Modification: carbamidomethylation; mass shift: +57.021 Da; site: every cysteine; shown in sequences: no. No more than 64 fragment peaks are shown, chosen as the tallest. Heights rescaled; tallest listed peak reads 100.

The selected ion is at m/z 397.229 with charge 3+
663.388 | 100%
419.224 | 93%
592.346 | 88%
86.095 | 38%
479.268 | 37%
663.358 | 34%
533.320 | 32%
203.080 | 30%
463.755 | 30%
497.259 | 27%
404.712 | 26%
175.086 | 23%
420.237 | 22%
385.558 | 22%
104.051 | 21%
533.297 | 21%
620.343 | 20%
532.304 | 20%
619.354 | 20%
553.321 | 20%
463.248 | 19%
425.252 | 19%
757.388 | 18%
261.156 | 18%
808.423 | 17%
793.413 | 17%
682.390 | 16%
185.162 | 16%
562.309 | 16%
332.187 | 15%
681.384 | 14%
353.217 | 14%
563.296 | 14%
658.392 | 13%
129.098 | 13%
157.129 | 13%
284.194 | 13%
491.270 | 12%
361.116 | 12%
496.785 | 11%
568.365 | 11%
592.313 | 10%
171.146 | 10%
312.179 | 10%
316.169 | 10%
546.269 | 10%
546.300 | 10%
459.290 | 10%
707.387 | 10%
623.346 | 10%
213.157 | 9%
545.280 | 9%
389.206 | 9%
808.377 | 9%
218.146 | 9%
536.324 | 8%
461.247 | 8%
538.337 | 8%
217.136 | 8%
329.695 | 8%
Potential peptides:
- IVALSSSLSNAK	0.99
Modified residues: none; Theoretical neutral mass: 1188.6714 Da; Intensity explained: 21%; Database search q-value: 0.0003; Protein's organism: Homo sapiens
Annotation: 419.224 y4, 86.095 immonium L/I, 532.304 y5, 553.321 b6-H2O, 793.413 y8, 185.162 a2, 332.187 y3, 284.194 b3, 213.157 b2, 218.146 y2

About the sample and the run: Species of origin: Homo sapiens. Recorded for this sample: material: induced pluripotent stem cells; strain: 32R1-P32. Cleavage enzyme: trypsin. Mass spectrometer used: TripleTOF 5600.